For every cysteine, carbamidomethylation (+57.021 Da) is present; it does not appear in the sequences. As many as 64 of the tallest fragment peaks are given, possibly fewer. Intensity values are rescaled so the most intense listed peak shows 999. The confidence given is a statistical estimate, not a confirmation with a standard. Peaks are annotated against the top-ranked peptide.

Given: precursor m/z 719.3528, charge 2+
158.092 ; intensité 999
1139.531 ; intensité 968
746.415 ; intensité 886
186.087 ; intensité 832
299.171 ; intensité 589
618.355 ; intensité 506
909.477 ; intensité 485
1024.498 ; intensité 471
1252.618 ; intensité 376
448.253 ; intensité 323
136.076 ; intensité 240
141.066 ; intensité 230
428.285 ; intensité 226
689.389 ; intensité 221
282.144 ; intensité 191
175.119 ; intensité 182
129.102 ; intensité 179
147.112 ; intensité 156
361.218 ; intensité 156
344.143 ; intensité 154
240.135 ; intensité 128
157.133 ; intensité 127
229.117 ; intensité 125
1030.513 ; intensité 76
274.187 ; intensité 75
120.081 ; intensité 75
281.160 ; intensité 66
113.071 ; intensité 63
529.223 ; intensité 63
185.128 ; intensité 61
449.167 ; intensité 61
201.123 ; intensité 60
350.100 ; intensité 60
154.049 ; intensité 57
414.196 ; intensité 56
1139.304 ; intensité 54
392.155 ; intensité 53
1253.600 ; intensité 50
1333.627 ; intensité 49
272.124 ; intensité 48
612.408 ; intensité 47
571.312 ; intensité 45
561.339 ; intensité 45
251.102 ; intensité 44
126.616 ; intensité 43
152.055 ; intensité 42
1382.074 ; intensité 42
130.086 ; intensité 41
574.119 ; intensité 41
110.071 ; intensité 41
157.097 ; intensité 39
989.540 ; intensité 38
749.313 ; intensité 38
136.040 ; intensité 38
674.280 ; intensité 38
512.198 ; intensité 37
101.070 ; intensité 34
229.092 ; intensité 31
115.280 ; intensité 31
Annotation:
a2 158.092
y11 1139.531
y8 746.415
b2 186.087
b3 299.171
y6 618.355
y9 909.477
y10 1024.498
y12 1252.618
y4 448.253
imm(Y) 136.076
y7 689.389
b3-NH3 282.144
y1 175.119
y3 361.218
int. LDD 344.143
int. AL-CO 157.133
int. LD 229.117
y2 274.187
b3-H2O 281.160
b5 529.223
int. AL 185.128
int. LS 201.123
b4 414.196
y5 561.339
b7 749.313
b6-H2O 674.280
b5-NH3 512.198
Match: NALDDYGAGLSSVR (prob. 99%)
Molecular formula: C60H96N18O23
Theoretical neutral mass: 1436.6896 Da
Precursor error: +1.0 ppm
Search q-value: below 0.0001
Protein: 2-amino-3-ketobutyrate coenzyme A ligase, mitochondrial (TRIADDRAFT_19375, B3RKQ9)
Protein positions: 57-70
Order not fixed by the main ion series: N1-A2

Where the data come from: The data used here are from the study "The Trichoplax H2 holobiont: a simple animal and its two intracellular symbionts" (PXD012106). Source organism: Trichoplax sp. H2. Metaproteomics of whole Trichoplax H2 animals hosting two intracellular bacterial symbionts. Pooled samples of 10 or 30 individuals were analysed to characterise symbiont physiology. No experimental contrast between conditions is designed. Recorded for this sample: material: whole animals. Proteins were proteolysed with trypsin. Mass spectrometer: Q Exactive. Fragmentation method: HCD.